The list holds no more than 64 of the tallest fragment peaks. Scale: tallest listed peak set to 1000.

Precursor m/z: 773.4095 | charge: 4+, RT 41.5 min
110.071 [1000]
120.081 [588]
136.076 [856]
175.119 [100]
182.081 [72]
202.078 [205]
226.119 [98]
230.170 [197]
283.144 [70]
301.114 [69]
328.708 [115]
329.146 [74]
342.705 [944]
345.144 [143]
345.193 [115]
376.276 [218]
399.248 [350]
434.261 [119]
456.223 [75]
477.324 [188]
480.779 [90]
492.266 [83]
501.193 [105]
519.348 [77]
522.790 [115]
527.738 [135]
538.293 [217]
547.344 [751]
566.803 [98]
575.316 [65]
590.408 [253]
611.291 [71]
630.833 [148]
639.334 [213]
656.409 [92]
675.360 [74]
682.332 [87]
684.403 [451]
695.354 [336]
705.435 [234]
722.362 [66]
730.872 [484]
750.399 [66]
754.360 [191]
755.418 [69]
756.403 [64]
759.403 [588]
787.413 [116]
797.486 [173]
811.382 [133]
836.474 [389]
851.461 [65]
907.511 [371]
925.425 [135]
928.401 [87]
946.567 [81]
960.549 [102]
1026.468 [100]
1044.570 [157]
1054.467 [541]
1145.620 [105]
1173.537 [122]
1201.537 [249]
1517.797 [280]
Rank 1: (+229.16)-GFLHLYN(+0.98)GQEAIPAGFTHAMDLTK(+229.16)
Match probability: 0.99
Close rivals: none in contention
Mass error: +1.3 ppm
Matched intensity: 76%
Stretches of unproven order: G1-F2, P13-A14, G15-F16
Marked peaks:
110.071 [1000] <H immonium>
120.081 [588] <F immonium>
136.076 [856] <Y immonium>
175.119 [100] <unknown>
182.081 [72] <unknown>
202.078 [205] <unknown>
226.119 [98] <int(PAG)>
230.170 [197] <tag ion>
283.144 [70] <unknown>
301.114 [69] <int(N(+0.98)GQ)>
328.708 [115] <unknown>
329.146 [74] <int(QEA)>
342.705 [944] <b4^2+>
345.144 [143] <unknown>
345.193 [115] <unknown>
376.276 [218] <y1>
399.248 [350] <b5^2+>
434.261 [119] <b2>
456.223 [75] <unknown>
477.324 [188] <y2>
480.779 [90] <b6^2+>
492.266 [83] <unknown>
501.193 [105] <unknown>
519.348 [77] <a3>
522.790 [115] <y7^2+>
527.738 [135] <unknown>
538.293 [217] <b7^2+>
547.344 [751] <b3>
566.803 [98] <b8^2+>
575.316 [65] <unknown>
590.408 [253] <y3>
611.291 [71] <int(PAGFTH)>
630.833 [148] <b9^2+>
639.334 [213] <unknown>
656.409 [92] <a4>
675.360 [74] <y10^2+>
682.332 [87] <unknown>
684.403 [451] <b4>
695.354 [336] <b10^2+>
705.435 [234] <y4>
722.362 [66] <b11-NH3^2+>
730.872 [484] <b11^2+>
750.399 [66] <y12-H2O^2+>
754.360 [191] <unknown>
755.418 [69] <unknown>
756.403 [64] <unknown>
759.403 [588] <y12^2+>
787.413 [116] <b12^2+>
797.486 [173] <b5>
811.382 [133] <unknown>
836.474 [389] <y5>
851.461 [65] <y14^2+>
907.511 [371] <y6>
925.425 [135] <unknown>
928.401 [87] <unknown>
946.567 [81] <unknown>
960.549 [102] <b6>
1026.468 [100] <unknown>
1044.570 [157] <y7>
1054.467 [541] <unknown>
1145.620 [105] <y8>
1173.537 [122] <unknown>
1201.537 [249] <unknown>
1517.797 [280] <y12>

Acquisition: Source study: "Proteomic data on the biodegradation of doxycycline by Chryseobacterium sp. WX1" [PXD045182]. Sampled organism(s): Chryseobacterium sp. P567. Conditions of this sample: strain: WX1; material: cells; time: 24 h; medium: doxycycline degradation medium. Proteolytic enzyme: trypsin. For these measurements the instrument was Orbitrap Exploris 480 and fragmentation was done by HCD.